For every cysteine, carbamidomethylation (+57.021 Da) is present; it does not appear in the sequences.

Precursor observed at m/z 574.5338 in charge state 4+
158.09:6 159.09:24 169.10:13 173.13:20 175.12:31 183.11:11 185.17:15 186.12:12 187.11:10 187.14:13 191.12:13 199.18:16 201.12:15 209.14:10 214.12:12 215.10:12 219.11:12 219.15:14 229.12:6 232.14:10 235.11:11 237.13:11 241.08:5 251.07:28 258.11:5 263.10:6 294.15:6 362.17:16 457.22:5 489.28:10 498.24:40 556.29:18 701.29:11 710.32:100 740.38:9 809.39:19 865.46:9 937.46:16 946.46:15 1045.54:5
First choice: VDFVQEVNVYGVHVPDHEGR
ID confidence: good
Could also be: -
Elemental formula: C102H151N29O32
Share of listed intensity explained: 59%
Bond coverage: 9 of 19
Protein match: Long-chain fatty acid transport protein 2 (SLC27A2, O14975)
Stretches of unproven order: V1-D2, V4-G11, P15-D16, H17-E18
Labelled peaks: 710.32 = y6 | 498.24 = y4 | 175.12 = y1 | 809.39 = y7 | 362.17 = b3 | 946.46 = y8 | 201.12 = int. EV-CO | 214.12 = int. VN | 186.12 = int. VN-CO | 215.10 = b2 | 237.13 = int. VH | 235.11 = int. DF-CO | 187.11 = a2 | 232.14 = y2 | 209.14 = int. VH-CO | 263.10 = int. DF | 158.09 = y1-NH3 | 229.12 = int. EV | 294.15 = int. GVH | 258.11 = int. QE | 1045.54 = y9 | 457.22 = int. YGVH

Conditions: Sample source (organism): Homo sapiens. The peptide ions were fragmented by HCD.